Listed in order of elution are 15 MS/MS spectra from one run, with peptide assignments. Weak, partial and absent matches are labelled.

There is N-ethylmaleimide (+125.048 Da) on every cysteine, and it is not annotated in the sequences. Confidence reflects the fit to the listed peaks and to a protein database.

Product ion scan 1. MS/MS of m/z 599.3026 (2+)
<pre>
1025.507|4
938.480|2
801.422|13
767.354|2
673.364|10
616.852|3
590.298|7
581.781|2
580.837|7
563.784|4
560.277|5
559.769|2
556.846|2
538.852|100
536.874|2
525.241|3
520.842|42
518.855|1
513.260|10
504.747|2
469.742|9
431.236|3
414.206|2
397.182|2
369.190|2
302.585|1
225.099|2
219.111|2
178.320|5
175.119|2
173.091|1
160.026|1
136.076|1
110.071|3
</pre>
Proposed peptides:
#1 ATSHQLEQQR, probability 99%
Peak labels: y6 at 801.422, y5 at 673.364, y8++ at 513.260, y7++ at 469.742, precursor-H2O++ at 590.298, y4 at 560.277, y9++ at 563.784, y8 at 1025.507, y3 at 431.236, immonium H at 110.071, b5 at 525.241, y7 at 938.480, a4 at 369.190, y1 at 175.119, y8-NH3++ at 504.747, b4 at 397.182, y3-NH3 at 414.206, b2 at 173.091

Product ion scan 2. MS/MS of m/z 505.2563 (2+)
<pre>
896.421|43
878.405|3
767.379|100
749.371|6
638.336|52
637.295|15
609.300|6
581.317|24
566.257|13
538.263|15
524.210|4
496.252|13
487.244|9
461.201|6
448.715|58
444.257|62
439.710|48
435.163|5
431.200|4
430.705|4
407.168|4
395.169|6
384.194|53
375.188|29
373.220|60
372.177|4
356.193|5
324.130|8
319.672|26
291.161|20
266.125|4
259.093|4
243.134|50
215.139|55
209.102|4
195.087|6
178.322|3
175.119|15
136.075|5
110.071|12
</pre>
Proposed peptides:
#1 IEEGHAPTR, probability 99%
Peak labels: y7 at 767.379, y4 at 444.257, y3 at 373.220, y8++ at 448.715, a2 at 215.139, y7++ at 384.194, y6 at 638.336, b2 at 243.134, y8-H2O++ at 439.710, y8 at 896.421, y7-H2O++ at 375.188, y6++ at 319.672, y5 at 581.317, y5++ at 291.161, a5 at 538.263, b6 at 637.295, y1 at 175.119, b5 at 566.257, precursor-H2O++ at 496.252, immonium H at 110.071, internal EGH at 324.130, a6 at 609.300, y7-H2O at 749.371, internal GH at 195.087, internal EGHA at 395.169, y3-NH3 at 356.193, internal HA at 209.102, b3 at 372.177, internal EE at 259.093, internal GHA at 266.125, y8-H2O at 878.405

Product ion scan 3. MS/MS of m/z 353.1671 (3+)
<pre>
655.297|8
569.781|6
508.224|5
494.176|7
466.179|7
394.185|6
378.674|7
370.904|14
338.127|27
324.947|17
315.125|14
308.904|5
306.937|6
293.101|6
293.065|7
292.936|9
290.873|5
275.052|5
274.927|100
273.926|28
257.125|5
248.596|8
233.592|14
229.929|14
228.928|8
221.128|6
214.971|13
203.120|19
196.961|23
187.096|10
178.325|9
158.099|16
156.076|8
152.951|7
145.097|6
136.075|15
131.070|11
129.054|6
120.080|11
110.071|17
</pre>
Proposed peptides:
#1 MVATFNHTH, probability 95%
Peak labels: a2 at 203.120, immonium H at 110.071, immonium F at 120.080, y1 at 156.076, y5 at 655.297, y6++ at 378.674, y3 at 394.185, y4 at 508.224, y2 at 257.125

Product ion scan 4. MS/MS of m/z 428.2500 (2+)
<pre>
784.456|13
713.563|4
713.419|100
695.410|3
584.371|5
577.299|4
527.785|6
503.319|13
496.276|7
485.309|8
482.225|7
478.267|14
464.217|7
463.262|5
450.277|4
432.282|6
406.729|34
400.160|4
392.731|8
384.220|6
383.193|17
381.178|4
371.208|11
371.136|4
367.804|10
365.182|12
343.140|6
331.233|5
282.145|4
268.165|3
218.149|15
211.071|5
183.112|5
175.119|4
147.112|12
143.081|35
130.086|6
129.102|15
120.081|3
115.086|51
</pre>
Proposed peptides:
#1 AAE(-18.01)VATLAK, probability 65%
Peak labels: y7 at 713.419, a2 at 115.086, b2 at 143.081, internal E(-18.01)VAT at 383.193, y1-H2O at 129.102, y2 at 218.149, y5 at 503.319, y8 at 784.456, y1 at 147.112, y8++ at 392.731, y5-H2O at 485.309, y8-NH3++ at 384.220, y1-NH3 at 130.086, y4 at 432.282, y3 at 331.233, y6-H2O at 584.371, internal AE(-18.01)V at 282.145, y7-H2O at 695.410

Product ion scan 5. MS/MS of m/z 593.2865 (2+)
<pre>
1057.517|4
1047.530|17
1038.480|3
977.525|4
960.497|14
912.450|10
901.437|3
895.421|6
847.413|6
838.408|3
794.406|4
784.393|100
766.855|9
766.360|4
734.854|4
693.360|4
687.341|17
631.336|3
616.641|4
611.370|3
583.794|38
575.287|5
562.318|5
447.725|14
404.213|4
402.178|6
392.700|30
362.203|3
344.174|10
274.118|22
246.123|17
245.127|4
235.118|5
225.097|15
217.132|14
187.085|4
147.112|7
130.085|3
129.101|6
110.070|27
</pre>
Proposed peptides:
#1 SWQPPAEQSR, probability 60%
Peak labels: y7 at 784.393, y7++ at 392.700, b2 at 274.118, y6 at 687.341, a2 at 246.123, y8-H2O++ at 447.725, y6++ at 344.174, y8 at 912.450, y8-NH3 at 895.421, b3 at 402.178, y2-NH3 at 245.127

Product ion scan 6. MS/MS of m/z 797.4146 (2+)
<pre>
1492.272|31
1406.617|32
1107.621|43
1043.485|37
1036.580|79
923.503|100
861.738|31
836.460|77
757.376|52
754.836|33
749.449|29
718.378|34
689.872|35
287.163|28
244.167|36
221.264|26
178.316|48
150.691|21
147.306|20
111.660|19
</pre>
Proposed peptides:
#1 SAGPSSAISPSHLSAPK, probability 90%
Peak labels: y9 at 923.503, y10 at 1036.580, y8 at 836.460, y11 at 1107.621, y2 at 244.167, y14++ at 689.872, y15++ at 718.378

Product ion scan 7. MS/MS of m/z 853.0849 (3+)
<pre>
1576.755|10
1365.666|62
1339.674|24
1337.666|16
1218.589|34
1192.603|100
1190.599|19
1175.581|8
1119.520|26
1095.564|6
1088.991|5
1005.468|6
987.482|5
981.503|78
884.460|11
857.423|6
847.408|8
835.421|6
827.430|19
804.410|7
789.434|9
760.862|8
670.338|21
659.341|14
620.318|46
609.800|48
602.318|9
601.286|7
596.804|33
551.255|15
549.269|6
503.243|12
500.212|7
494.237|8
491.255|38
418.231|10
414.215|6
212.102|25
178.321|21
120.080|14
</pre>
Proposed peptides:
#1 RGYATAPSNSNVFPNPGPAGPSPSSK, probability 99%
Peak labels: y13 at 1192.603, y11 at 981.503, b13 at 1365.666, b12++ at 609.800, b6 at 620.318, y11++ at 491.255, b12 at 1218.589, y13++ at 596.804, b11 at 1119.520, internal PN at 212.102, y14 at 1339.674, y14++ at 670.338, a12 at 1190.599, y9 at 827.430, a13 at 1337.666, b11-H2O++ at 551.255, y7 at 659.341, immonium F at 120.080, b10++ at 503.243, y10 at 884.460, b15 at 1576.755, y4 at 418.231, y6 at 602.318, precursor-NH3+++ at 847.408, b10-H2O++ at 494.237, y13-NH3 at 1175.581, internal PSNSN at 500.212, b8 at 804.410, b12-NH3++ at 601.286, b10 at 1005.468, y9++ at 414.215

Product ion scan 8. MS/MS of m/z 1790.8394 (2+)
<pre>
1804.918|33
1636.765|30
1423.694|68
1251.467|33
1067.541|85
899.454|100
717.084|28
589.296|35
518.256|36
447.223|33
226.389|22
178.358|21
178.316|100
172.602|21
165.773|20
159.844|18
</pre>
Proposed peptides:
#1 STDAASTTPAASEAPATASSPAPAADNTPAPAAAAAADNK selected as M+1, probability 60%
Peak labels: y10 at 899.454, y12 at 1067.541, y5 at 518.256, y6 at 589.296, y4 at 447.223, y20 at 1804.918, y18 at 1636.765

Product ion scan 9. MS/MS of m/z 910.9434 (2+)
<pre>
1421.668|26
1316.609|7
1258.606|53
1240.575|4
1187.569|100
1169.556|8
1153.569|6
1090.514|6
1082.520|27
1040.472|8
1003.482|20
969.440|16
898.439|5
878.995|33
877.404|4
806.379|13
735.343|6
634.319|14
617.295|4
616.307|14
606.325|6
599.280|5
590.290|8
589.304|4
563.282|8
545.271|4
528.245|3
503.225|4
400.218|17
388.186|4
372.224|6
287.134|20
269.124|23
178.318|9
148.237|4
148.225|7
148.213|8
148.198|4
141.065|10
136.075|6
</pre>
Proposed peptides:
#1 GTQLYAPSPSTQHAYLS, probability 90%
Source protein: FGENESH: predicted gene_6.220 protein (FGENESH: predicted gene_6.220, A0A0K3CFU1)
Peak labels: y11 at 1187.569, y12 at 1258.606, y13 at 1421.668, b3-H2O at 269.124, b3 at 287.134, y9 at 1003.482, b4 at 400.218, b6-H2O at 616.307, b6 at 634.319, b2-H2O at 141.065, y5 at 590.290, y11-H2O at 1169.556, b5 at 563.282, y10 at 1090.514, a6 at 606.325, a4 at 372.224, immonium Y at 136.075, b5-H2O at 545.271, b6-NH3 at 617.295

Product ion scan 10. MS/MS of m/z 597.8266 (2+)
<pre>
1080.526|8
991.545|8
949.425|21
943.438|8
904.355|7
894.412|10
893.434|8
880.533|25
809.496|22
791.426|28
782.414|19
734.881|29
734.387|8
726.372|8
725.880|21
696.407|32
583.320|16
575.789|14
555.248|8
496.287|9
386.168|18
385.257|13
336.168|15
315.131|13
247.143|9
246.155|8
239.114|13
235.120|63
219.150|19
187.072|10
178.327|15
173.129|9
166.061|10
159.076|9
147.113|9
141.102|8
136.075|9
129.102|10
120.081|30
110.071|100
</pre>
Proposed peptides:
#1 DAQALLAEHVK, probability 99%
Peak labels: immonium H at 110.071, y6 at 696.407, y8 at 880.533, y7 at 809.496, b4 at 386.168, y5 at 583.320, b3 at 315.131, b2 at 187.072, y1-H2O at 129.102, y9-NH3++ at 496.287, a2 at 159.076, y1 at 147.113

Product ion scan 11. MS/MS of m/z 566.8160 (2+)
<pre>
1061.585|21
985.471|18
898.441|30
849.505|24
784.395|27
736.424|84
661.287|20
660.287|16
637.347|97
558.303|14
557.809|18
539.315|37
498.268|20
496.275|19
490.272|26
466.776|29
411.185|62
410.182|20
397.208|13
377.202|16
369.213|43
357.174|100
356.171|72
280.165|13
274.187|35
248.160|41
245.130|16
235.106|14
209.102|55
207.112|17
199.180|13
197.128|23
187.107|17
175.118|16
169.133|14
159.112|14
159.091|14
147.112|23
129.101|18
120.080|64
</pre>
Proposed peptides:
#1 AET(-18.01)LVFLETK, probability 80%
#2 AE(-18.01)TLVFLETK, probability 10%
The fragments leave the site open.
Peak labels under the best match: y6 at 736.424, immonium F at 120.080, a4 at 369.213, y2 at 248.160, y8++ at 466.776, y7 at 849.505, y1 at 147.112, y9 at 1061.585, b5 at 496.275, precursor-H2O++ at 557.809, y1-H2O at 129.101, y3 at 377.202, precursor-NH3++ at 558.303, b4 at 397.208

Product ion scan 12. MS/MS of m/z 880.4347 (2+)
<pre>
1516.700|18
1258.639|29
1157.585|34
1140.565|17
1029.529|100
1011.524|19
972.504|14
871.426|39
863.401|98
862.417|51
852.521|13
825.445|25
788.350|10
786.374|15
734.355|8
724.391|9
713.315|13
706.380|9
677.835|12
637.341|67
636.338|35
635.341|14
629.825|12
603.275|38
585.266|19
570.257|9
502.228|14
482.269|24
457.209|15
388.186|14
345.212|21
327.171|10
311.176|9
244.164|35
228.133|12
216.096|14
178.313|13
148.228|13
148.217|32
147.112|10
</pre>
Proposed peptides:
#1 (-18.01)-EYLNTQGFTEIHTPK, probability 75%
Peak labels: y9 at 1029.529, precursor-H2O++ at 871.426, b5 at 603.275, y2 at 244.164, y10 at 1157.585, y11 at 1258.639, y7 at 825.445, y4 at 482.269, y3 at 345.212, y9-H2O at 1011.524, b5-H2O at 585.266, b13 at 1516.700, y10-NH3 at 1140.565, internal NT at 216.096, y8 at 972.504, b3 at 388.186, b4 at 502.228, b6-H2O at 713.315, y11++ at 629.825, internal LN at 228.133, y12-H2O++ at 677.835, b7 at 788.350, y1 at 147.112, y6 at 724.391, y6-H2O at 706.380

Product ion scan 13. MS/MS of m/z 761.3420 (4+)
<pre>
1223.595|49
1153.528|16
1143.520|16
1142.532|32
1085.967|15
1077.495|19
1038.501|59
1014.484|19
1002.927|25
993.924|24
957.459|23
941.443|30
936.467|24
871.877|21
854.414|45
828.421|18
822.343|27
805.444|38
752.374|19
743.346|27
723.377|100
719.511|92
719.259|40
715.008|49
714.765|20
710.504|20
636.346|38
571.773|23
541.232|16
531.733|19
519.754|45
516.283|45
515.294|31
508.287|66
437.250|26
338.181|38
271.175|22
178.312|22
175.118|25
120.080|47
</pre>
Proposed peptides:
#1 SSALRPTDEGQFSNEVFDPSMSQAVYR with an aluminium ion in place of three protons (+23.958 Da) (unlocalised), probability 90%
Peak labels: y6 at 723.377, y4 at 508.287, y9 at 1038.501, immonium F at 120.080, y9++ at 519.754, y7 at 854.414, y2 at 338.181, y5 at 636.346, b11 at 1142.532, b5 at 515.294, y8 at 941.443, b15++ at 822.343, y3 at 437.250, b18++ at 1002.927, y1 at 175.118, b18-H2O++ at 993.924, b11++ at 571.773, b9 at 957.459, b16++ at 871.877, b10 at 1014.484, b8 at 828.421, y10 at 1153.528, b20-H2O++ at 1085.967

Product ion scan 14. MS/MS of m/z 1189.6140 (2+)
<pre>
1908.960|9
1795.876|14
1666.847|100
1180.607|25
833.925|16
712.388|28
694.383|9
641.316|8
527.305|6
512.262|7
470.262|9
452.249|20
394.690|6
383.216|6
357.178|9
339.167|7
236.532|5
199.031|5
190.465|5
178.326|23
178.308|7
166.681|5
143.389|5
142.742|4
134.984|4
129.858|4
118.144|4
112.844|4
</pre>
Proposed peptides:
#1 PATSILEPGTGGLTETLVEEHAR, probability 90%
Source protein: Large ribosomal subunit protein uL29m (FGENESH: predicted gene_14.229, A0A0K3CPB7)
Peak labels: y16 at 1666.847, b7 at 712.388, precursor-H2O++ at 1180.607, b5-H2O at 452.249, y16++ at 833.925, y17 at 1795.876, b7-H2O at 694.383, b4 at 357.178, y18 at 1908.960, b5 at 470.262, b4-H2O at 339.167, y4 at 512.262, y3 at 383.216

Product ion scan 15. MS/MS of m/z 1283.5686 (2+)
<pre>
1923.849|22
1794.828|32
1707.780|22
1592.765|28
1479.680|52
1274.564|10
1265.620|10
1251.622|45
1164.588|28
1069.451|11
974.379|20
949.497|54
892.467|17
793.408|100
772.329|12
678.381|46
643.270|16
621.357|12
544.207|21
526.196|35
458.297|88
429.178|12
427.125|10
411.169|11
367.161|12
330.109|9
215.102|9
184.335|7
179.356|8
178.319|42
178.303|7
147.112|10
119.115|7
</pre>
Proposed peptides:
#1 VDCTVESDLCSSQGVN(+0.98)GYPTLK, probability 99%
Peak labels: y7 at 793.408, y4 at 458.297, y9 at 949.497, y13 at 1479.680, y6 at 678.381, y12 at 1251.622, b4-H2O at 526.196, y16 at 1794.828, y11 at 1164.588, y14 at 1592.765, y15 at 1707.780, y17 at 1923.849, b4 at 544.207, b8 at 974.379, y8 at 892.467, b5 at 643.270, internal CTV at 429.178, b6 at 772.329, y5 at 621.357, internal CTV-H2O at 411.169, b9-H2O at 1069.451, precursor-H2O++ at 1274.564, y1 at 147.112, internal CT at 330.109, b2 at 215.102

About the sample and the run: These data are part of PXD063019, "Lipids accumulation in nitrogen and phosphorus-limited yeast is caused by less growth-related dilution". The study covers Yarrowia lipolytica and Rhodotorula toruloides. Recorded for this sample: strain: IFO0880; material: cells; method: label-free data-dependent acquisition, Orbitrap Fusion Lumos. Proteolysis was carried out with trypsin. Acquired with HCD fragmentation.